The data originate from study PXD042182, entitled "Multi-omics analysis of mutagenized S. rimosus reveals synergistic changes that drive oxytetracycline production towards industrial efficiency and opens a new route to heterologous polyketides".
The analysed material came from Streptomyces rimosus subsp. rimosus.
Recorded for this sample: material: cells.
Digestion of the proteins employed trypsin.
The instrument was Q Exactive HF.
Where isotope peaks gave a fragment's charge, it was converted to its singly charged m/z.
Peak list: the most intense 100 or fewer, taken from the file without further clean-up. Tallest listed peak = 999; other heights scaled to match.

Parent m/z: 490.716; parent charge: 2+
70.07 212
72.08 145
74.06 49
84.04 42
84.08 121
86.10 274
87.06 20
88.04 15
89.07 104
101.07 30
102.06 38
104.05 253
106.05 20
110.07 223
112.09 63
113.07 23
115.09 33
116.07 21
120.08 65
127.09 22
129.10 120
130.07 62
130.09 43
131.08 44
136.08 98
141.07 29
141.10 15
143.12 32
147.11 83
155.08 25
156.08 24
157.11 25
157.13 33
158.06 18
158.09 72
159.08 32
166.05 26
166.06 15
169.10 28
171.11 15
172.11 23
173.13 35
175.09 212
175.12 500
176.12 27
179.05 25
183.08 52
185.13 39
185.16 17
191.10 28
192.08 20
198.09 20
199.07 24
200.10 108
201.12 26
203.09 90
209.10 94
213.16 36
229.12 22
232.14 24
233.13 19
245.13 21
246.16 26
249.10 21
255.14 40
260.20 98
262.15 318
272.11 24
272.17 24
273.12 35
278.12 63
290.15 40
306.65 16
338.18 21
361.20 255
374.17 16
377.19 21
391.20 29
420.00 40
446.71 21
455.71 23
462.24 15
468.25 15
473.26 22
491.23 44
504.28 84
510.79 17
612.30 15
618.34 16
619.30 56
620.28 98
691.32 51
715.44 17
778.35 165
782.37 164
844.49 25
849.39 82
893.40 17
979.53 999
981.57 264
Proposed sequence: MASAGSDWR [near certain]
Molecular formula: C40H61N13O14S | Monoisotopic mass: 979.4182 Da | Intensity explained: 26% | Backbone bonds with an ion: 6 of 8 | Protein: Transglycosylase SLT domain protein (SRIMR7_14290, A0ABY3YZ50) | Location: 201-209 | Taxon: Streptomyces rimosus | Neutral mass: 979.417 Da | Residues the ladder does not order: G5-D7
Ion assignments: 88.04 [imm(D)], 104.05 [imm(M)], 112.09 [imm(R-NH3)], 157.11 [y1-H2O], 158.09 [y1-NH3], 175.09 [a2], 175.12 [y1], 176.12 [y1 iso1], 203.09 [b2], 272.11 [b3-H2O], 361.20 [y2], 620.28 [y5], 691.32 [y6], 778.35 [y7], 849.39 [y8]